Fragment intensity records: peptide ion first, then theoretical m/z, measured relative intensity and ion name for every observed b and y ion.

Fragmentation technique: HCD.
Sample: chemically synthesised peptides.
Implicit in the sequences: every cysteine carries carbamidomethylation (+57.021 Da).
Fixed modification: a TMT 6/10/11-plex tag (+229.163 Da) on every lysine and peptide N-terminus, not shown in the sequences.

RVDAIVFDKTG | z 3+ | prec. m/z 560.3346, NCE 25
177.087,7 y2
300.687,100 b3 2+
336.206,13 b4 2+
392.748,29 b5 2+
398.724,12 y5 2+
442.282,71 b6 2+
448.258,4 y6 2+
515.816,34 b7 2+
534.345,33 y3
573.329,69 b8 2+
649.372,20 y4
751.958,6 b9 2+
784.488,7 b5
796.440,27 y5
883.556,5 b6
895.509,8 y6
1008.593,3 y7
1079.630,18 y8

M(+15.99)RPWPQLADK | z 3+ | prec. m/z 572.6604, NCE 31
267.157,12 b2 2+
338.216,2 y4 2+
376.276,96 y1
408.723,13 b4 2+
450.771,38 y6 2+
457.249,6 b5 2+
491.303,49 y2
521.279,27 b6 2+
533.307,8 b2
562.340,100 y3
577.821,22 b7 2+
592.337,6 y8 2+
613.339,12 b8 2+
670.388,32 y9 2+
670.853,50 b9 2+
675.424,60 y4
803.482,16 y5
816.439,6 b4
900.535,50 y6
1183.667,14 y8
1340.698,3 b9

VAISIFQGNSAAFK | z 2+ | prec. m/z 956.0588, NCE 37
329.239,62 b1
376.276,53 y1
400.276,100 b2
513.360,64 b3
523.344,43 y2
594.381,37 y3
600.392,75 b4
665.418,19 y4
713.476,35 b5
752.450,19 y5
860.544,25 b6
866.493,9 y6
923.515,38 y7
988.603,15 b7
1045.624,6 b8
1051.573,16 y8
1159.667,7 b9
1198.642,33 y9
1246.699,5 b10
1311.726,9 y10
1317.736,6 b11
1388.774,6 b12
1398.758,20 y11
1511.842,6 y12
1535.842,3 b13
1582.879,9 y13

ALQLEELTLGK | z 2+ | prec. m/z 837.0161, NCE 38
301.207,100 b1
376.276,33 y1
414.291,68 b2
433.297,74 y2
542.350,77 b3
546.381,34 y3
647.429,35 y4
655.434,26 b4
760.513,21 y5
784.477,30 b5
889.556,16 y6
913.519,33 b6
1018.598,17 y7
1026.603,19 b7
1127.651,13 b8
1131.682,15 y8
1240.735,3 b9
1259.741,8 y9
1297.756,3 b10
1372.825,7 y10

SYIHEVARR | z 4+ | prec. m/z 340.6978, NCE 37
175.119,64 y1
201.632,1 y3 2+
251.166,9 y4 2+
256.481,6 y6 3+
315.688,13 y5 2+
317.202,100 b1
331.220,2 y2
384.217,17 y6 2+
402.257,4 y3
440.759,2 y7 2+
480.266,56 b2
501.326,6 y4
522.291,2 y8 2+
593.350,11 b3
630.368,6 y5